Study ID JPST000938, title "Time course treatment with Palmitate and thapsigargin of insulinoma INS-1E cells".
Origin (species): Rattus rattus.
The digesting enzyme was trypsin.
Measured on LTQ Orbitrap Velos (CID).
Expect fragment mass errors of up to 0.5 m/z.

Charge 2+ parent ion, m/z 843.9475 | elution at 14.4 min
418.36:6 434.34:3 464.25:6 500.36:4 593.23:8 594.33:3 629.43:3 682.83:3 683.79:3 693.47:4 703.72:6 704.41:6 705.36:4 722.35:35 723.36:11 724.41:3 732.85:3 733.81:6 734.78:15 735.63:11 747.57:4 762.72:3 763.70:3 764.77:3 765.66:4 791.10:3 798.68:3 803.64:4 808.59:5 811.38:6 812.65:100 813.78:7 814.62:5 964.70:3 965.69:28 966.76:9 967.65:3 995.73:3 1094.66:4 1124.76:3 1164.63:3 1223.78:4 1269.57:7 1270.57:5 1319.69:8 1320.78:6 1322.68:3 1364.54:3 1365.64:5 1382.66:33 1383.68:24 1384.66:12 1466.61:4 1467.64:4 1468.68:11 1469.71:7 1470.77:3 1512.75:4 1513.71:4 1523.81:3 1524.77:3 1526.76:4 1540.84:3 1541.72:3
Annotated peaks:
| m/z | ion |
|---|---|
| 464.25 | y3 +C[+57.0215]ER |
| 593.23 | y4 +E |
| 722.35 | y5 +E |
| 1269.57 | y7 +K[+304.2054]D |
| 418.36 | b1 +[+304.2054]-L |
| 965.69 | b3 +K[+304.2054]D |
| 1094.66 | b4 +E |
| 1223.78 | b5 +E |
| 1512.75 | b7 +C[+57.0215]E |
| 704.41 | y5-H2O |
| 594.33 | y4 isotope |
| 723.36 | y5 isotope |
| 966.76 | b3 isotope |
| 1270.57 | y7 isotope |
| 1513.71 | b7 isotope |
Leading candidate: [+304.2054]-LK[+304.2054]DEEC[+57.0215]ER, 0.99
Modified residues: an iTRAQ 8-plex tag on the N-terminus, an iTRAQ 8-plex tag on K2 and carbamidomethylation on C6 | Elemental formula: C56[13C]14H119N19[15N]2O24S | Theoretical neutral mass: 1685.8868 Da | Precursor error: -3.8 ppm | Explained intensity: 27% | Bond coverage: 5 of 7 | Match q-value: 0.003 | Neutral mass: 1685.880 Da | Order not shown by the fragments: K2-D3, C6-E7